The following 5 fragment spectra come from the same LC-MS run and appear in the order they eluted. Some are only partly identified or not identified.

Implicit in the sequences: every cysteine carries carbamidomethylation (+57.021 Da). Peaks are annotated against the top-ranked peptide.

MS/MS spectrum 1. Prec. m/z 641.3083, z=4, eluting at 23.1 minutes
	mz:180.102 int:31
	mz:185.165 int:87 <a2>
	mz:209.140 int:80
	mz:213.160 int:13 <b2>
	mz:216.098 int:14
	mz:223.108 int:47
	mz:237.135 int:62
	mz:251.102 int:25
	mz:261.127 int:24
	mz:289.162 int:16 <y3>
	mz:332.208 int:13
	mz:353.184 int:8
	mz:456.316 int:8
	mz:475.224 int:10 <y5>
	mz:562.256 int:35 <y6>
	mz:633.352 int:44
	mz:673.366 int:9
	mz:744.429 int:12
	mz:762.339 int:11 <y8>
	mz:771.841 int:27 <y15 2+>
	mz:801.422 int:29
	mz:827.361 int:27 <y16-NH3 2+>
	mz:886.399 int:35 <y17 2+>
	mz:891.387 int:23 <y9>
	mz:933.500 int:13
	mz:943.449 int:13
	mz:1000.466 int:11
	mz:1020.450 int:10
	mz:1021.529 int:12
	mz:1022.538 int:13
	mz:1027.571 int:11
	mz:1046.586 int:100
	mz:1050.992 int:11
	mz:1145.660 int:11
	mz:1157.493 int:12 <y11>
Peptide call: LVSYTNLTQGAKEHEEAESGEGGR (prob. 90%)
Matched intensity: 33%; Backbone bonds with an ion: 9 of 23; Protein: Solute carrier family 12 member 4 (Slc12a4, Q9JIS8); Observed mass: 2561.204 Da

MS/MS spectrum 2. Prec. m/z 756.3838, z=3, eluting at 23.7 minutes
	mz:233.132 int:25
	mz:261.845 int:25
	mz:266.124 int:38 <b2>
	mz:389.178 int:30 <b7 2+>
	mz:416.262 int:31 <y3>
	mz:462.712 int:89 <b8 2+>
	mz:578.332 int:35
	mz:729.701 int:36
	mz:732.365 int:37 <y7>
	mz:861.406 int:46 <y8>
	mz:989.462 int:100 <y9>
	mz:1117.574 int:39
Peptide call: HQHM(ox)GAVFLLKQESGGDLQR (prob. 90%)
Matched intensity: 70%; Backbone bonds with an ion: 7 of 19; Protein: Integrin alpha-3 (Itga3, Q62470); Observed mass: 2266.130 Da

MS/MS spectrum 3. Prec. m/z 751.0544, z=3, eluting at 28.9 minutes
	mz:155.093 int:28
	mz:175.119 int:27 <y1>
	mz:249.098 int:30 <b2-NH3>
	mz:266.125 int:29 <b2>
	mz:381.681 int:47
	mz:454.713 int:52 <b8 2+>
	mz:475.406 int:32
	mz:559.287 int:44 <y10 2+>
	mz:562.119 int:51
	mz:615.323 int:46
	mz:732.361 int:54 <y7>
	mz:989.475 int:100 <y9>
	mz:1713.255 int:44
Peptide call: HQHMGAVFLLKQESGGDLQR (prob. 90%)
Matched intensity: 58%; Backbone bonds with an ion: 6 of 19; Protein: Integrin alpha-3 (Itga3, Q62470); Observed mass: 2250.141 Da

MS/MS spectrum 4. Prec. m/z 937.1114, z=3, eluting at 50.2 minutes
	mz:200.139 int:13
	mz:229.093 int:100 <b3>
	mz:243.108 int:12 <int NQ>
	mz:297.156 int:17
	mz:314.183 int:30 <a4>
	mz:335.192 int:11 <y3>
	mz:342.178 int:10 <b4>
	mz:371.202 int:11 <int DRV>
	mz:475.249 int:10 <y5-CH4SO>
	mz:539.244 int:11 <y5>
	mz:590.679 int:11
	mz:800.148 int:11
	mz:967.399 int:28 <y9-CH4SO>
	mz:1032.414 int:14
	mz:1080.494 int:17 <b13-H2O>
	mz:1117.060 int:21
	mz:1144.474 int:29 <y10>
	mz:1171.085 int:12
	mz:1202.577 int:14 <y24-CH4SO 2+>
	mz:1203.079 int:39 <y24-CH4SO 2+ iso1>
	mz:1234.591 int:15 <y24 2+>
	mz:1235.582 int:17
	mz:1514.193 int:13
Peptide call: GGNIGDGGGAADRVINQILTEM(ox)DGM(ox)STK (prob. 60%)
Observed mass: 2808.312 Da

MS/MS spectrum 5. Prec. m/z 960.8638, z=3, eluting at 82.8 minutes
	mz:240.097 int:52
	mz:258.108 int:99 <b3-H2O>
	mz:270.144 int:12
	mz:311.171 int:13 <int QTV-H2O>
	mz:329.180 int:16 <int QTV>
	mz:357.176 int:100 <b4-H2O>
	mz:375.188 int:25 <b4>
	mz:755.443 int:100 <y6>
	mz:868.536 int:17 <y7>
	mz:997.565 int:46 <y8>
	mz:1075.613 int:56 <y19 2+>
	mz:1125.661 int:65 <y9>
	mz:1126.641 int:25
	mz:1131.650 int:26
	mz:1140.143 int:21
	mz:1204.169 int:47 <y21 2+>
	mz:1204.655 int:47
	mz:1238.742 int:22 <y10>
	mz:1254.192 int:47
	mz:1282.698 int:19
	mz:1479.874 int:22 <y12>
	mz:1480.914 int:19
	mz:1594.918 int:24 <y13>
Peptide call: STSVVEQGGIQTVDQLIKELPELLQR (prob. 90%)
Matched intensity: 71%; Backbone bonds with an ion: 10 of 25; Protein: Programmed cell death 6-interacting protein (Pdcd6ip, Q9WU78); Observed mass: 2879.570 Da

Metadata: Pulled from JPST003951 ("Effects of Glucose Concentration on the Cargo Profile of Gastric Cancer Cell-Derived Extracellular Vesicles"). In terms of species, the sample is from Mus musculus. Recorded for this sample: strain: GAN-KP gastric cancer cells; material: extracellular vesicles from conditioned medium. Protease: trypsin. Instrument used: Q Exactive.